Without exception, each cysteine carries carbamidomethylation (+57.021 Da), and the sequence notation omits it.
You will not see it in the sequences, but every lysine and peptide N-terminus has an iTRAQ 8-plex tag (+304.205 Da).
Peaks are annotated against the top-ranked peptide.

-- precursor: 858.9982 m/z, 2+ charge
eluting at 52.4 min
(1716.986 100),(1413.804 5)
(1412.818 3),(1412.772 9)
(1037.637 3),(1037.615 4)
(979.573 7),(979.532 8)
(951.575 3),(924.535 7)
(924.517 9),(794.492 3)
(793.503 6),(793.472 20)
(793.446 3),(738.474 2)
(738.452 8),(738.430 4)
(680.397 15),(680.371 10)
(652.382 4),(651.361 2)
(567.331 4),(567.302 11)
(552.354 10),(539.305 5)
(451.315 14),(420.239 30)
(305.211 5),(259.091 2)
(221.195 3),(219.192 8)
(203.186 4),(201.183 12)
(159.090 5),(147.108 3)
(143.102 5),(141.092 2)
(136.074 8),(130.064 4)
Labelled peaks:
| m/z | ion |
|---|---|
| 159.090 | imm W |
| 305.211 | tag ion |
| 420.239 | b1 |
| 451.315 | y1 |
| 539.305 | a2 |
| 567.302 | b2 |
| 567.331 | y6-NH3++ |
| 680.397 | b3 |
| 738.452 | y3 |
| 793.472 | b4 |
| 924.517 | y4 |
| 979.573 | b5 |
| 1037.615 | y5 |
| 1716.986 | p |
Match: DFLLWWTK
Est. probability: 98%
Next best: none
Mods: only the fixed ones | Chemical formula: C71[13C]14H125N17[15N]2O18 | Error: -2.4 ppm | Explained intensity: 64% | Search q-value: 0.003 | Protein match: NADH:ubiquinone oxidoreductase-like 20kDa subunit domain-containing protein (Ahy_B06g085847, A0A444YVR7) | Protein positions: 206-213 | Residues whose order the peaks leave open: W6-T7

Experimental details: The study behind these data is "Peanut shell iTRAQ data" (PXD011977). The sample was prepared from Arachis hypogaea. Sample details: run type: fraction series; material: shell; extract: high-pH reversed-phase peptide fraction; itraq channels: mixed treatment conditions. Cleavage enzyme: trypsin. MS instrument: TripleTOF 5600.